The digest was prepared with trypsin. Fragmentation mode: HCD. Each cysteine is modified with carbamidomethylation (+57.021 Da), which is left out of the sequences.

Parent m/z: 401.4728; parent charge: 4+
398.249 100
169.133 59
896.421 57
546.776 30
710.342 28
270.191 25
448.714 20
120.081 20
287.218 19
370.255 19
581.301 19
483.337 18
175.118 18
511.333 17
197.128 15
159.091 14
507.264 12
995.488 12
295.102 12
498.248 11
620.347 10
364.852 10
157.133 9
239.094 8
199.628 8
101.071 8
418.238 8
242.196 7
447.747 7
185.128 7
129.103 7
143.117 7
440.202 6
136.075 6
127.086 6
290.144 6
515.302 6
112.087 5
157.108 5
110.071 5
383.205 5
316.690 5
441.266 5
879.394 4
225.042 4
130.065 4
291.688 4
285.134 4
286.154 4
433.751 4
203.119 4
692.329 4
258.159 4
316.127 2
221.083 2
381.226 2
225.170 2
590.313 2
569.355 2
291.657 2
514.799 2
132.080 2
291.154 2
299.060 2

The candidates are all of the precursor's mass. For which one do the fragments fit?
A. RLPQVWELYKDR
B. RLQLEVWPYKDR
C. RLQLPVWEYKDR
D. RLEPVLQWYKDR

It is C, RLQLPVWEYKDR. The counts of b and y ions that match are 6 for A, 11 for B, 16 for C and 6 for D.

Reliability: 99%
Peak identities: [(175.118, "y_1"), (290.144, "y_2"), (418.238, "y_3"), (581.301, "y_4"), (291.154, "y_4(2+)"), (710.342, "y_5"), (896.421, "y_6"), (448.714, "y_6(2+)"), (995.488, "y_7"), (498.248, "y_7(2+)"), (546.776, "y_8(2+)"), (364.852, "y_8(3+)"), (270.191, "b_2"), (398.249, "b_3"), (199.628, "b_3(2+)"), (511.333, "b_4"), (157.108, "y_1-18"), (692.329, "y_5-18"), (879.394, "y_6-17"), (440.202, "y_6-17(2+)"), (127.086, "b_2-17(2+)"), (381.226, "b_3-17"), (242.196, "a_2"), (370.255, "a_3"), (483.337, "a_4"), (169.133, "int(PV-28)"), (197.128, "int(PV)"), (258.159, "int(VW-28)"), (286.154, "int(VW)"), (316.127, "int(WE)"), (383.205, "int(PVW)"), (101.071, "immonium Q"), (112.087, "immonium R-17"), (136.075, "immonium Y"), (159.091, "immonium W")]